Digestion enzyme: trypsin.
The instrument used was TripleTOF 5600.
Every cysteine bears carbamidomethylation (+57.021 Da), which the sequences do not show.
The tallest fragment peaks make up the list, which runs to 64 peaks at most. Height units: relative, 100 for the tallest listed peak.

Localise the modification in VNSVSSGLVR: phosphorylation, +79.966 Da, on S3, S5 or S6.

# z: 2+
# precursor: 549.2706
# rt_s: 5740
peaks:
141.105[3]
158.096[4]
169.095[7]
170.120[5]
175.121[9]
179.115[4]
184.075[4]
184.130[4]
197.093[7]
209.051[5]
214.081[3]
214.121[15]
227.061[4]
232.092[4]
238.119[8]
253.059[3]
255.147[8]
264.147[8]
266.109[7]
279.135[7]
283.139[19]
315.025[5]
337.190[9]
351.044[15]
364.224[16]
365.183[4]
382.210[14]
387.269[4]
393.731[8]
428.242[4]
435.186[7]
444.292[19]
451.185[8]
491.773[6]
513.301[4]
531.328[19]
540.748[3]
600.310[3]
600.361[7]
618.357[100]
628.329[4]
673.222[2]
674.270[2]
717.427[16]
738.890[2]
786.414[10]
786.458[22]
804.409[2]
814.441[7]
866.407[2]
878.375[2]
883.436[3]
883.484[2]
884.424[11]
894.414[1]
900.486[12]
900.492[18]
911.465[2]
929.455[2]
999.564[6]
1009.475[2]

The ions y6 at 618.357 and y7 at 717.427 fit S3 and not S5. Localization to S3 is in line with y5 at 531.328, y6 at 618.357 and y7 at 717.427; localization to S6 is not. Assigned site S3: VNS(+79.97)VSSGLVR.

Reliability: 0.99
Matched peaks: 175.121 -> y1 | 387.269 -> y3 | 444.292 -> y4 | 531.328 -> y5 | 618.357 -> y6 | 717.427 -> y7 | 884.424 -> y8 | 214.121 -> b2 | 786.458 -> y8-H3PO4 | 866.407 -> y8-H2O | 393.731 -> y8-H3PO4++ | 900.492 -> y9-H3PO4 | 197.093 -> b2-NH3 | 283.139 -> b3-H3PO4 | 382.210 -> b4-H3PO4 | 540.748 -> precursor-NH3++ | 214.081 -> internal SSG-H2O | 232.092 -> internal SSG